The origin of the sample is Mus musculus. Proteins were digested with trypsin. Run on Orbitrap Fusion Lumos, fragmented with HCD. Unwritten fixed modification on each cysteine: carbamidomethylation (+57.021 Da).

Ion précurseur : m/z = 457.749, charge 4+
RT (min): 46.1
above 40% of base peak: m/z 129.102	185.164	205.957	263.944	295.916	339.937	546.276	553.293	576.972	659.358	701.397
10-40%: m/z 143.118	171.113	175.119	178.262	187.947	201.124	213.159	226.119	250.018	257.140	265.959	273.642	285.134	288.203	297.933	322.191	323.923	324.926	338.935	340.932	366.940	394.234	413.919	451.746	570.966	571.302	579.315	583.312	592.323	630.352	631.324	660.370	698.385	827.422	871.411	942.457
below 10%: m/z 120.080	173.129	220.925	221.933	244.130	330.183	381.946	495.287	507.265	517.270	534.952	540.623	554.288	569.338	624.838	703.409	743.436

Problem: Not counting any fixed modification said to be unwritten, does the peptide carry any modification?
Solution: No.

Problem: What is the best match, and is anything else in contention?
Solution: VALRLDEEDKLSHFR
Posterior probability: 99%
Alternatives: none in contention

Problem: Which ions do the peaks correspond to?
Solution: 576.972 [y14+++]; 546.276 [y4+]; 553.293 [y13+++]; 659.358 [y5+]; 175.119 [y1+]; 827.422 [b14++]; 143.118 [a2+]; 394.234 [y6++]; 451.746 [y7++]; 171.113 [b2+]; 273.642 [y4++]; 322.191 [y2+]; 330.183 [y5++]; 120.080 [immonium F]; 507.265 [y8-H2O++]